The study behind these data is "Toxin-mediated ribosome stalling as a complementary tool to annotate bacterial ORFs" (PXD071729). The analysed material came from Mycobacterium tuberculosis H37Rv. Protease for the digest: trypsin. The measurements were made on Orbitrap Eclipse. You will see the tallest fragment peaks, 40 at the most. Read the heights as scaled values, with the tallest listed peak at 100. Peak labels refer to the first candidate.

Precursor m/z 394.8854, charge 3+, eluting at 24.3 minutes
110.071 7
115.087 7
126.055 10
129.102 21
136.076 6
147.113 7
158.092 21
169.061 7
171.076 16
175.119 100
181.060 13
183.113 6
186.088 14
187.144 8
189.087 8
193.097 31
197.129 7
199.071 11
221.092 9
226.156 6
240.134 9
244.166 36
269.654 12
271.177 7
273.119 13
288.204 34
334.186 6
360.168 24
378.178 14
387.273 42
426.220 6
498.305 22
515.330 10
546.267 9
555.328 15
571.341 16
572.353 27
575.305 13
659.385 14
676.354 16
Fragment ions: imm. H at 110.071, y1-17 at 158.092, y1 at 175.119, b3-18^2+ at 186.088, b2-18 at 240.134, y2-17 at 271.177, y2 at 288.204
Call: KEMLHNAALR
Estimated probability: 0.60
Observed mass: 1181.634 Da
Another precursor seems to contribute: ESGQVIR, 2+, precursor 394.72. Ions: y3 at 387.273, y4 at 515.330, y5 at 572.353, y6 at 659.385